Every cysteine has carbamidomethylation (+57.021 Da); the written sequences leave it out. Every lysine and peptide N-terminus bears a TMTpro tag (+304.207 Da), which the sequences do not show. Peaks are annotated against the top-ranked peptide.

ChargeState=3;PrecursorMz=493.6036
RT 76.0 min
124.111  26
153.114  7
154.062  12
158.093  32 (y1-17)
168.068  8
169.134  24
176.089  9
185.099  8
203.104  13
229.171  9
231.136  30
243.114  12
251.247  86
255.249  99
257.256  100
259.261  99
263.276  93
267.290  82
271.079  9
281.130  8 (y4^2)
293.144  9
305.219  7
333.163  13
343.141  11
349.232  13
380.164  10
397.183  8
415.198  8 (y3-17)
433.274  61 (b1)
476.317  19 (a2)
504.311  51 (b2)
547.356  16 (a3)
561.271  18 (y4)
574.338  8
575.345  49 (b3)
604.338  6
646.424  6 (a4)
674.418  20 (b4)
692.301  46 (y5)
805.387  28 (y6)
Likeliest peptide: QAAVLMEQER
Posterior probability: 99%
Mods: only the fixed ones
Molecular formula: C56[13C]7H108N16[15N]2O20S
Mass error: +0.4 ppm
Intensity explained: 31%
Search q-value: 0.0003

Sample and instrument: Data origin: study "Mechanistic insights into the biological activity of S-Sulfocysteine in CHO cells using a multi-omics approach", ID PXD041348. Sample: Cricetulus griseus. Sample conditions: run type: fraction series; strain: CHO-K1 GS; material: cells; extract: tryptic peptides, high pH reversed-phase fraction; fraction: fraction 2. Peptides were generated by digestion with trypsin. MS/MS acquired on timsTOF Pro.